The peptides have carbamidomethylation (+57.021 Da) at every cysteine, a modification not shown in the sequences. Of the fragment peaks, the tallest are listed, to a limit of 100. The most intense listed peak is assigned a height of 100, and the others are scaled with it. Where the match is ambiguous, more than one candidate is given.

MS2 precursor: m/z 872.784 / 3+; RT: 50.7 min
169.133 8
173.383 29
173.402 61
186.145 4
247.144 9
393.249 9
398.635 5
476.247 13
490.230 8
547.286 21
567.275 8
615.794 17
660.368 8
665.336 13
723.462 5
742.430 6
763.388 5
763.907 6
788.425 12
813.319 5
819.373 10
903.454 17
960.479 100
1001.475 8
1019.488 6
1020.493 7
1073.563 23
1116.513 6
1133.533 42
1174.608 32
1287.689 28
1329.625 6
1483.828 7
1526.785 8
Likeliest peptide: VFQDPMTSLNPVLTIGDQIAETAR - 0.99
Elemental formula: C114H186N30O38S | Bond coverage: 14 of 23 | Protein's organism: Ferrimicrobium acidiphilum | Precursor neutral mass: 2615.330 Da | Order taken from the database: V1-F2, Q3-D4, P5-T7, S8-L9, P11-V12, E21-R24
Explained peaks:
- 247.144: b2
- 476.247: y4
- 490.230: b4
- 547.286: y5
- 660.368: y6
- 788.425: y7
- 819.373: b7
- 903.454: y8
- 960.479: y9
- 1001.475: b9-H2O
- 1019.488: b9
- 1020.493: b9 iso1
- 1073.563: y10
- 1116.513: b10-NH3
- 1133.533: b10
- 1174.608: y11
- 1287.689: y12
- 1483.828: y14

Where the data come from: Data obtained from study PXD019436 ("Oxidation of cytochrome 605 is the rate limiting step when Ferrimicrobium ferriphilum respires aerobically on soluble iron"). Sampled organism(s): Ferrimicrobium acidiphilum DSM 19497. Experimental condition: run type: fraction series; strain: DSM 19497; material: cells; fraction: basic reverse phase fraction 03. For digestion, trypsin was used. MS instrument: Orbitrap Fusion | fragmentation: HCD.